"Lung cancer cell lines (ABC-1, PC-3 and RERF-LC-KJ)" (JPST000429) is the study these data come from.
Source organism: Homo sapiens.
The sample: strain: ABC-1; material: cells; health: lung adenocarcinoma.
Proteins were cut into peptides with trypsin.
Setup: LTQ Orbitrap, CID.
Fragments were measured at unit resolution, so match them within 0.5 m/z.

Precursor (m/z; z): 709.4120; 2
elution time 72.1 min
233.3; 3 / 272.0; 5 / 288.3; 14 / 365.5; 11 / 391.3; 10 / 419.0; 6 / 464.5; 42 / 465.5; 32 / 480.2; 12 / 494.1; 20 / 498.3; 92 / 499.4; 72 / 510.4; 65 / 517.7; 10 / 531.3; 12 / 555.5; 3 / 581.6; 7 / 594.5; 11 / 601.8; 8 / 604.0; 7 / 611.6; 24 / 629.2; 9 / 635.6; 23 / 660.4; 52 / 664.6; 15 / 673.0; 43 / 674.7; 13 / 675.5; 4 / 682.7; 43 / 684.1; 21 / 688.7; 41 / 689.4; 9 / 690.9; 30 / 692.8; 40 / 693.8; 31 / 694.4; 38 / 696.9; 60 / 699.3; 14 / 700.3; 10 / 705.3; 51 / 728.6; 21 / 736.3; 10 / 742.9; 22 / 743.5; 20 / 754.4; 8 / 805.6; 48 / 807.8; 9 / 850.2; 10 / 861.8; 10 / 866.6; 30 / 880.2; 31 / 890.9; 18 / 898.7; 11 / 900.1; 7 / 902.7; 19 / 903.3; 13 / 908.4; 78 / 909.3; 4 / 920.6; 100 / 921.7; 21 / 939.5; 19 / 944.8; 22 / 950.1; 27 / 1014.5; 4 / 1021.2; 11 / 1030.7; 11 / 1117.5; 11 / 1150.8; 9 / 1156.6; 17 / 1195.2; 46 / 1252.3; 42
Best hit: GPLELPSIIPPER - 99%
Formula: C65H108N16O19
Monoisotopic mass: 1416.7977 Da
Precursor error: +8.3 ppm
From protein: Transmembrane protein 92 (TMEM92, Q6UXU6)
Location: 96-108
Order not shown by the fragments: G1-L3, E4-L5, P6-S7, P10-R13
Annotated peaks: y4 498.3 | y5 611.6 | y8 908.4 | y10 1150.8 | b5 510.4 | b7 694.4 | b9 920.6 | y4-H2O 480.2 | y8 isotope 909.3 | b9 isotope 921.7